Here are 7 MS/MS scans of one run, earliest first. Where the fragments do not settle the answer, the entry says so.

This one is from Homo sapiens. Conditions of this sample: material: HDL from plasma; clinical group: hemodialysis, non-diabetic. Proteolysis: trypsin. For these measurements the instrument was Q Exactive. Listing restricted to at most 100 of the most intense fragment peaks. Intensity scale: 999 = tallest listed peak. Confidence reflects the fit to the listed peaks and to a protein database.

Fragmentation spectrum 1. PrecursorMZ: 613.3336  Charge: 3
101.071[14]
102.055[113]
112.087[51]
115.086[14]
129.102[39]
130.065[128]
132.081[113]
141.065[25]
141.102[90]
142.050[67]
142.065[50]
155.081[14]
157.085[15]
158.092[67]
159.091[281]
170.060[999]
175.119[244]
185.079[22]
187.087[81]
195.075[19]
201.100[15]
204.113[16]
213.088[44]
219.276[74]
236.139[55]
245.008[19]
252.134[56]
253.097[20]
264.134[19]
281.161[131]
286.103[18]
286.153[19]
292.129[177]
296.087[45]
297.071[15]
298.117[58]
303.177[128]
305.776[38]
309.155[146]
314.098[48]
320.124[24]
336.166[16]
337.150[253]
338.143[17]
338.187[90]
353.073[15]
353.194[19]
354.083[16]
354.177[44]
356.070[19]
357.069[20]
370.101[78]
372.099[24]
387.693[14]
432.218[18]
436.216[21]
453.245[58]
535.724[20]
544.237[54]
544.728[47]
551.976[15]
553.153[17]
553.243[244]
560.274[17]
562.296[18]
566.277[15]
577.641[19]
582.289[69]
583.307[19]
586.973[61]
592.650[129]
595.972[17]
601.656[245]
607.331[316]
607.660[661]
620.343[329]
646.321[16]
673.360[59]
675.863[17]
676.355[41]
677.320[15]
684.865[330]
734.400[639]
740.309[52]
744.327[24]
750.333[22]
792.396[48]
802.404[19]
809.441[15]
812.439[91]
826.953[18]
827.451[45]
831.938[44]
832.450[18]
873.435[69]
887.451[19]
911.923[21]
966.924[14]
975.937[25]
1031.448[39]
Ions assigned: 175.119 = y1 +R, 303.177 = y3 +GA, 432.218 = y4 +E, 560.274 = y5 +Q, 673.360 = y6 +L, 802.404 = y7 +E, 873.435 = y8 +A, 620.343 = y11++ +PLR, 684.865 = y12++ +E, 734.400 = y13++ +V, 809.441 = b6, 583.307 = b9++ +RAE, 158.092 = y1-NH3, 286.153 = y3-NH3, 675.863 = y12-H2O++, 676.355 = y12-NH3++, 101.071 = a1, 607.331 = prec-H2O+++, 607.660 = prec-NH3+++, 102.055 = imm E, 112.087 = imm R-NH3
Hits:
- QK(glut)VEPLRAELQEGAR (confidence 85%)
- something unlisted (confidence 15%)
Modifications: glutarylation on K2

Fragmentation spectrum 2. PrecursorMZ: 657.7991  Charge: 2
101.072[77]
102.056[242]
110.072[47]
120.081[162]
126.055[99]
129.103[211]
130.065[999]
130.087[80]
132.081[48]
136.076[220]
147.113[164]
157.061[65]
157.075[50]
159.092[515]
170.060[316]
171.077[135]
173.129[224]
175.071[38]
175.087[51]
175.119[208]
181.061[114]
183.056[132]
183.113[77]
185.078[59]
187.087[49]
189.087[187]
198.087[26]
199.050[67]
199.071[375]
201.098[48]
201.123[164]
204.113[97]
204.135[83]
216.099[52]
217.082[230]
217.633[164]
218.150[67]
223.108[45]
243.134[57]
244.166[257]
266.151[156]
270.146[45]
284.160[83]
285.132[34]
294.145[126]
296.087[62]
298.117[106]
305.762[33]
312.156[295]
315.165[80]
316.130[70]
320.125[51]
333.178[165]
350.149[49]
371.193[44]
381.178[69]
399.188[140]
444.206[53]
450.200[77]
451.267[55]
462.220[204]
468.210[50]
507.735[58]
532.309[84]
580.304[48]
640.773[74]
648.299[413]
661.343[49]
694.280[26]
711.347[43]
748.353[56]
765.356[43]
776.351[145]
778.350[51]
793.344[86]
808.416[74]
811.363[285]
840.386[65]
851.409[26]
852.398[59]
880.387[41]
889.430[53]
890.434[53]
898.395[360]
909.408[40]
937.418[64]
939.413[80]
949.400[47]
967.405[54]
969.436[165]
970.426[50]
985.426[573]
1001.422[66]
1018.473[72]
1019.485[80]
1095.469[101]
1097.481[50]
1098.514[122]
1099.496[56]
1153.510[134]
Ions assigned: 147.113 = y1 +K, 218.150 = y2 +A, 333.178 = y3 +S(fo), 462.220 = y4 +E, 648.299 = y5 +W, 811.363 = y6 +Y, 898.395 = y7 +S, 985.426 = y8 +S, 1098.514 = y9 +L, 217.082 = b2 +ES, 129.103 = y1-H2O, 130.087 = y1-NH3, 201.123 = y2-NH3, 315.165 = y3-H2O, 444.206 = y4-H2O, 880.387 = y7-H2O, 199.071 = b2-H2O, 312.156 = b3-H2O, 399.188 = b4-H2O, 102.056 = a1, 189.087 = a2, 157.061 = int. SS-H2O, 175.071 = int. SS, 298.117 = int. WE-H2O, 316.130 = int. WE, 350.149 = int. YW, 136.076 = imm Y, 159.092 = imm W
Hits:
- ESLSSYWES(fo)AK (confidence 90%)
Modifications: formylation on S9

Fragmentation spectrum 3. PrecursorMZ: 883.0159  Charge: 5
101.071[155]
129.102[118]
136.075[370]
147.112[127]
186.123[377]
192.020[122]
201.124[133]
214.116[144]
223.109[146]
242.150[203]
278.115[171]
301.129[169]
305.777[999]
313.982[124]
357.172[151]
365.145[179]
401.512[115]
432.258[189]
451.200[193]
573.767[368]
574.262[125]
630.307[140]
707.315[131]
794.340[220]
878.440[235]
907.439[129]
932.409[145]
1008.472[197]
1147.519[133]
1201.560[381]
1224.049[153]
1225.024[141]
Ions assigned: 432.258 = y4, 707.315 = y6 +C(cam)D, 794.340 = y7 +S, 907.439 = y8 +L, 1008.472 = y9 +T, 301.129 = b2 +YH, 573.767 = b10++, 630.307 = b11++ +L, 1147.519 = b21++, 365.145 = int. SYN, 101.071 = imm Q, 136.075 = imm Y
Hits:
- YHMKADSVVDLLSYNVQGSGETTYDHKNTFTLSC(cam)DGSLR as its M+2 isotope (confidence 50%)
- YHMKADSVVDLLSYNVQGSGETTYDHKN(deam)TFTLSC(cam)DGSLR as its M+1 isotope (confidence 5%)
- something unlisted (confidence 45%)

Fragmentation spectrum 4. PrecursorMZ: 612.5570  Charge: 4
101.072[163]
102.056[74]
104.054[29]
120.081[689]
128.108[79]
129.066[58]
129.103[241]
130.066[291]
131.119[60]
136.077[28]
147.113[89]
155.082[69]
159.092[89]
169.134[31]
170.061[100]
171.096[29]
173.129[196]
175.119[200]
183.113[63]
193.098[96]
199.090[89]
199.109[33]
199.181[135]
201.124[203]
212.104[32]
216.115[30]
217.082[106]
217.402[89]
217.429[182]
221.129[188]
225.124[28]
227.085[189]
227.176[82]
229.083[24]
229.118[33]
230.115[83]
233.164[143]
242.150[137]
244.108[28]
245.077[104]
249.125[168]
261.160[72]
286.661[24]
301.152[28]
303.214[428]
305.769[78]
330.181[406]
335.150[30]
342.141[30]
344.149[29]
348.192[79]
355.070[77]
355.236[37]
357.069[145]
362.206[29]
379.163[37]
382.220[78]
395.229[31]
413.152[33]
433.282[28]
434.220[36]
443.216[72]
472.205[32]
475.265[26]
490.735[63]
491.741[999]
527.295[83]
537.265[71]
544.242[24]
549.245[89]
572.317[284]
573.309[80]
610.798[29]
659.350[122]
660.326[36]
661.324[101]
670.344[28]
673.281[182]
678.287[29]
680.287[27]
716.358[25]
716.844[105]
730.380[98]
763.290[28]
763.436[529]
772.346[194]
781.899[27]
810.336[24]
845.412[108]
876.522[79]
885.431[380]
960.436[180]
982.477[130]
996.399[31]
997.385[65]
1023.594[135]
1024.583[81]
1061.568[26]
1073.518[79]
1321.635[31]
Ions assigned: 175.119 = y1 +R, 303.214 = y2 +K, 475.265 = y4 +GD, 159.092 = y4+++, 572.317 = y5 +P, 286.661 = y5++, 659.350 = y6 +S, 330.181 = y6++, 730.380 = y7 +A, 845.412 = y8 +D, 960.436 = y9 +D, 1073.518 = y10 +L, 537.265 = y10++, 610.798 = y11++ +F, 1321.635 = y12 +T, 661.324 = y12++, 781.899 = y14++ +LQ, 716.358 = y19+++, 301.152 = b2 +(cam)-DK, 544.242 = b4 +DQ, 673.281 = b5 +E, 772.346 = b6 +V, 885.431 = b7 +L, 443.216 = b7++, 472.205 = y9-NH3++, 716.844 = y13-NH3++, 434.220 = b7-H2O++, 355.236 = int. LLQ, 362.206 = int. TFL, 101.072 = imm Q, 102.056 = imm E, 120.081 = imm F
Hits:
- (cam)-DKDQEVLLQTFLDDASPGDKR (confidence 30%)
- DK(cam)DQEVLLQTFLDDASPGDKR (confidence 30%)
- D(cam)KDQEVLLQTFLDDASPGDKR (confidence 15%)
- something unlisted (confidence 25%)

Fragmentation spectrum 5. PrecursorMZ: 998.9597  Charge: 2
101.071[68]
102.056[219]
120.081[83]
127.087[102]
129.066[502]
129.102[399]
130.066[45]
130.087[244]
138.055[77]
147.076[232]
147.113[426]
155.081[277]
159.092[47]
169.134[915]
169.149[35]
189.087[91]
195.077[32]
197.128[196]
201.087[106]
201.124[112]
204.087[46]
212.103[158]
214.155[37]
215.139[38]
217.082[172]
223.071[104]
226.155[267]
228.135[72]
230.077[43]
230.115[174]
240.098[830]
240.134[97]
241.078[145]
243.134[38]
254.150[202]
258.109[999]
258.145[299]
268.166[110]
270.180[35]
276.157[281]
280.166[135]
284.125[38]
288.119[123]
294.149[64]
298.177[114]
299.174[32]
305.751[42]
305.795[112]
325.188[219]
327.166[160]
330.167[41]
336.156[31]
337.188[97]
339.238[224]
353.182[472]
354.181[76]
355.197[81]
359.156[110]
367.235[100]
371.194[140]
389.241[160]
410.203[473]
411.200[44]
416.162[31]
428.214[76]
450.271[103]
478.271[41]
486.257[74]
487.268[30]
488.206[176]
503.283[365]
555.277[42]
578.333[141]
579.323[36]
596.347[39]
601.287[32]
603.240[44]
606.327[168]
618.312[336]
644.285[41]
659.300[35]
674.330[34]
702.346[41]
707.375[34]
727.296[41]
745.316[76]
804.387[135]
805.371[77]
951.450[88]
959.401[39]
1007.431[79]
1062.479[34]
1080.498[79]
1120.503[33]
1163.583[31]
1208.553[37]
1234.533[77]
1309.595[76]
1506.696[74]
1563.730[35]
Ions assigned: nothing assigned
Hits: none found

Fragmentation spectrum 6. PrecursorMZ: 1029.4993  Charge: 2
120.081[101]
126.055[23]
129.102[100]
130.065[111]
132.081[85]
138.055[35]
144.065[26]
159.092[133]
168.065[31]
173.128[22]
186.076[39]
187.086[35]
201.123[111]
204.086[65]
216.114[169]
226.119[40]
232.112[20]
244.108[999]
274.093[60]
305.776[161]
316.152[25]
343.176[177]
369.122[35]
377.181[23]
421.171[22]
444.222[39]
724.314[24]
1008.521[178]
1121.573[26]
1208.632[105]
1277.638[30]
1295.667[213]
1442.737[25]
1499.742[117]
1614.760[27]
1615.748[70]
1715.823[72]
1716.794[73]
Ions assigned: 1008.521 = y8, 1208.632 = y10 +SL, 1295.667 = y11 +S, 1442.737 = y12 +F, 1499.742 = y13 +G, 1614.760 = y14 +D, 1715.823 = y15 +T, 244.108 = b2 +GW, 343.176 = b3 +V, 444.222 = b4 +T, 129.102 = y1-H2O, 1277.638 = y11-H2O, 216.114 = a2, 173.128 = int. VT-CO, 201.123 = int. VT, 226.119 = int. KD(-h2o), 316.152 = int. VTD, 421.171 = int. TDGF, 120.081 = imm F, 159.092 = imm W
Hits:
- GWVTDGFSSLKD(-h2o)YWSTVK (confidence 15%)
- GWVTDGFSSLKDYWST(-h2o)VK (confidence 10%)
- GWVTDGFSSLKDYWS(-h2o)TVK (confidence 5%)
- something unlisted (confidence 70%)

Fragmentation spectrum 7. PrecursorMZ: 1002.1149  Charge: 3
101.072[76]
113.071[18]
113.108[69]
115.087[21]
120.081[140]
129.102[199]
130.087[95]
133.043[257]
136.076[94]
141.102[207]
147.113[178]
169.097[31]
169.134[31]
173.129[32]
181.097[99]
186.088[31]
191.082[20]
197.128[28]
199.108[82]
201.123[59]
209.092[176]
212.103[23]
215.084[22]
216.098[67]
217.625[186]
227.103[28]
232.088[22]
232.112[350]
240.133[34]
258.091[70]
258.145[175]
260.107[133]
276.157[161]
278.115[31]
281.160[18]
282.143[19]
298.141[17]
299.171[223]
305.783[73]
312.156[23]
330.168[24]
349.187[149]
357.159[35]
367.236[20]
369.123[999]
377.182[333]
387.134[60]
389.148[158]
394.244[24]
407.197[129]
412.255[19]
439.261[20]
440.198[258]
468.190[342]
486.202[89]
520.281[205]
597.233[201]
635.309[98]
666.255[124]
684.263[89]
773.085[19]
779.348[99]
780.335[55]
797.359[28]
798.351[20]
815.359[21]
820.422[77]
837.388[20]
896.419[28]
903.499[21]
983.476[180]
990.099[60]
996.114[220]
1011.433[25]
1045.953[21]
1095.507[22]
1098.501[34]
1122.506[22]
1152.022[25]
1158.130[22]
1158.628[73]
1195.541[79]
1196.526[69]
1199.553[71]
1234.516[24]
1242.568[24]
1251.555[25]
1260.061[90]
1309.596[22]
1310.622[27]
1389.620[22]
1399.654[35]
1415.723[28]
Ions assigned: nothing assigned
Hits: not identified